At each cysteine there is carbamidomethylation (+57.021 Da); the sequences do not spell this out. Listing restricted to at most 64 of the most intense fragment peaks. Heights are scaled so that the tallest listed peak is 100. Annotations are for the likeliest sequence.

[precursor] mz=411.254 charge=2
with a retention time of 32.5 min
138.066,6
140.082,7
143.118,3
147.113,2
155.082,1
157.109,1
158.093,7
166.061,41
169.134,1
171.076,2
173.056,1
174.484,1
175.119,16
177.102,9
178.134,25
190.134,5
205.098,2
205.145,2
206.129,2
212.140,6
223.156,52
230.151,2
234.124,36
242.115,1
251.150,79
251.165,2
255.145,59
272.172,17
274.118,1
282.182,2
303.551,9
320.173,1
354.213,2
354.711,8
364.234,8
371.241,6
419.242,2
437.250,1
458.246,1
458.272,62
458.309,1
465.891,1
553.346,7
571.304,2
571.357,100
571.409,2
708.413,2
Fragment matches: 175.12 y1, 272.17 y2, 371.24 y3, 458.27 y4, 571.36 y5, 708.41 y6, 354.71 y6^2, 251.15 b2, 364.23 b3, 157.11 y1-18, 158.09 y1-17, 255.15 y2-17, 354.21 y3-17, 553.35 y5-18, 223.16 a2, 437.25 int. HLSV
Call: LHLSVPR
How sure: confident, 99%
Not ruled out: -
Molecular formula: C37H64N12O9
Calculated monoisotopic mass: 820.4919 Da
Share of listed intensity explained: 70%
Bonds covered: 6 of 6
Cleavage: one end was not made by the enzyme
Residues whose order the peaks leave open: none

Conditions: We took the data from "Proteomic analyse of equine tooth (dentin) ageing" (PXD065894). The sample was prepared from Equus caballus. Recorded for this sample: material: dentin. Protease used: trypsin. The experiment used Q Exactive HF as its mass spectrometer.